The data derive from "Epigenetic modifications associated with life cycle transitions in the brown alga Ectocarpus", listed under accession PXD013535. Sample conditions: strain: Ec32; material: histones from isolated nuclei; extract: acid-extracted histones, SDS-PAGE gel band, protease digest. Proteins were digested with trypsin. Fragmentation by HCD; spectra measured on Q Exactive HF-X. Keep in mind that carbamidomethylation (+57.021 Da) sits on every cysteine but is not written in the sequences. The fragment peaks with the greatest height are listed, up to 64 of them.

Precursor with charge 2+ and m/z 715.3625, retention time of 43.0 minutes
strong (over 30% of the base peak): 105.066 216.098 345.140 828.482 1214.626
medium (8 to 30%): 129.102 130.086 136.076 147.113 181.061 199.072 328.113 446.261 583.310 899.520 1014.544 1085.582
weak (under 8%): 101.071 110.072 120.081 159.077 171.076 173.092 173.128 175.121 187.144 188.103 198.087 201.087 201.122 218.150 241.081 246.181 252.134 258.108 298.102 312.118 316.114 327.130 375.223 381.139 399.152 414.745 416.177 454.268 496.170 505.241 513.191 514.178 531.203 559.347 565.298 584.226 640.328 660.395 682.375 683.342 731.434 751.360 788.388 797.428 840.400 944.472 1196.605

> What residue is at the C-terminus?
Lysine (K).

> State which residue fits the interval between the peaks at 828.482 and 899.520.
The residue mass of alanine (A) is 71.037, which matches the gap of 71.038.

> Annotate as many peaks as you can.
{"y(1)+": 147.113, "y(2)+": 246.181, "y(3)+": 375.223, "y(4)+": 446.261, "y(5)+": 559.347, "y(6)+": 660.395, "y(7)+": 731.434, "y(8)+": 828.482, "y(8)++": 414.745, "y(9)+": 899.520, "y(10)+": 1014.544, "y(11)+": 1085.582, "y(12)+": 1214.626, "b(2)+": 216.098, "b(3)+": 345.140, "b(4)+": 416.177, "b(5)+": 531.203, "y(1)-H2O+": 129.102, "y(1)-NH3+": 130.086, "y(12)-H2O+": 1196.605, "b(2)-H2O+": 198.087, "b(2)-NH3+": 199.072, "b(3)-H2O+": 327.130, "b(3)-NH3+": 328.113, "b(4)-NH3+": 399.152, "b(5)-H2O+": 513.191, "b(5)-NH3+": 514.178, "b(6)-H2O+": 584.226, "a(2)+": 188.103, "internal-AT": 173.092, "internal-EA": 201.087, "internal-QE": 258.108, "internal-EAD-H2O": 298.102, "internal-EAD": 316.114, "internal-PATIA": 454.268, "internal-PATIAE": 583.310, "imm(Q)": 101.071}

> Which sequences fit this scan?
SQEADAPATIAEVK (99%)